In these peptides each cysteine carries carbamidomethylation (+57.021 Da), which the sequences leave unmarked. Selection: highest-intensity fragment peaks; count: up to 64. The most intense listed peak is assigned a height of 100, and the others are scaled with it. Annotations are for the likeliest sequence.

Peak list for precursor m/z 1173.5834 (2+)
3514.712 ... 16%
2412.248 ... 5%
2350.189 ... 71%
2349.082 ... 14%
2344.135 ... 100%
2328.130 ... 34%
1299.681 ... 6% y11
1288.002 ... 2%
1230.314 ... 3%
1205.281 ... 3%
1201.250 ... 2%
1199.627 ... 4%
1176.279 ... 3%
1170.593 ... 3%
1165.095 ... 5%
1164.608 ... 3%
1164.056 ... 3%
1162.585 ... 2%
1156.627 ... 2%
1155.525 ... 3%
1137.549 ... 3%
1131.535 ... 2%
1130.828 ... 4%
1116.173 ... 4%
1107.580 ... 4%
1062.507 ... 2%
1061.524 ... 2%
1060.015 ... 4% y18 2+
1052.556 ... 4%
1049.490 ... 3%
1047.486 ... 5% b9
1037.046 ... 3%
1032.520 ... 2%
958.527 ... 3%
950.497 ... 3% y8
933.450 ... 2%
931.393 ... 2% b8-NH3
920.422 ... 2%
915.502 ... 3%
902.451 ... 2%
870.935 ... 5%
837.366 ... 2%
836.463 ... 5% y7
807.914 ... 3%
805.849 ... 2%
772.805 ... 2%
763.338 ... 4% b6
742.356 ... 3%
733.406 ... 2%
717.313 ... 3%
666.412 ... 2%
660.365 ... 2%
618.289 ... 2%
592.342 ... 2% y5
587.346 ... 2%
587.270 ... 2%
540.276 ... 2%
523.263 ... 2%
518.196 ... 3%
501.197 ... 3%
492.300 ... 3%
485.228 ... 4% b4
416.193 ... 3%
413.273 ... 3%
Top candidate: VQQEMFANVTFTNPFNFALK
Confidence: strong
Mods: none
Calculated mass: 2345.1514 Da
Matched intensity: 8%
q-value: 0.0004

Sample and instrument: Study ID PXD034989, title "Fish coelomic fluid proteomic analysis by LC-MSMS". The proteins had been digested by trypsin. Recorded on timsTOF Pro.